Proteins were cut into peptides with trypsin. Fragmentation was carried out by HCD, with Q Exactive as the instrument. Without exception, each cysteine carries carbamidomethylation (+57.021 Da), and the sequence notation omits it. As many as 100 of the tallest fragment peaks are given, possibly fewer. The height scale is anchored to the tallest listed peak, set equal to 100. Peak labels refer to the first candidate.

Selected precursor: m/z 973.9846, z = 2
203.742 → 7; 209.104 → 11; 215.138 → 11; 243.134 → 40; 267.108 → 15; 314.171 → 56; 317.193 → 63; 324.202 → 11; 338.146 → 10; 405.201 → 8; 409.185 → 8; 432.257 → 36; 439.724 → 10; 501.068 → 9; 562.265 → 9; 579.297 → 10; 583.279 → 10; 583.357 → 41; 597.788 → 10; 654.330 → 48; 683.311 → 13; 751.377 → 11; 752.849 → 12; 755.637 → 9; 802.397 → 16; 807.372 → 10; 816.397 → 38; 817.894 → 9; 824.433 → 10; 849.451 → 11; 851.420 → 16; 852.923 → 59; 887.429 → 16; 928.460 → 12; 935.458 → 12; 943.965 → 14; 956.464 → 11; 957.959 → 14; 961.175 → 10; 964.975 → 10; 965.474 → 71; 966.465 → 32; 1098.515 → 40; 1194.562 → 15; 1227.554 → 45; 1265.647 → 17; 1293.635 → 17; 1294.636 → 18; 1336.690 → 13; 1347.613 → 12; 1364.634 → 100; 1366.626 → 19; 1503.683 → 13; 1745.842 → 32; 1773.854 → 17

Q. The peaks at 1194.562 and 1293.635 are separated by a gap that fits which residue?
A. That is a gap of 99.073, so it matches valine (V) (residue mass 99.068).

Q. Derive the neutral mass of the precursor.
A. 1945.955 Da = 2 × (m/z − 1.00728).

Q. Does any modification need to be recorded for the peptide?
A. No, none.

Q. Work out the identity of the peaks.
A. 317.19 y3 +AAR | 654.33 y6 +AHE | 824.43 y8 +AV | 1098.52 y10 +CN | 1227.55 y11 +E | 1364.63 y12 +H | 852.92 y15++ +ALR | 243.13 b2 +LE | 314.17 b3 +A | 583.36 b5 +LR | 849.45 b7 +HE | 562.27 b9++ +CN | 1194.56 b10 +A | 597.79 b10++ | 1293.64 b11 +V | 751.38 b13++ +AH | 851.42 b15++ +EA | 1503.68 y13-NH3 | 807.37 b14-NH3++ | 215.14 a2 | 1265.65 a11 | 964.98 prec-H2O++ | 965.47 prec-NH3++ | 209.10 int. AH | 267.11 int. HE | 338.15 int. AHE | 409.19 int. AHEA | 1294.64 b11 isotope

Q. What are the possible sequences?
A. LEALRHECNAVAHEAAR
Assignment confidence: high
Other contenders: -

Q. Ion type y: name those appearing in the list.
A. y3, y6, y8, y10, y11, y12 and y15.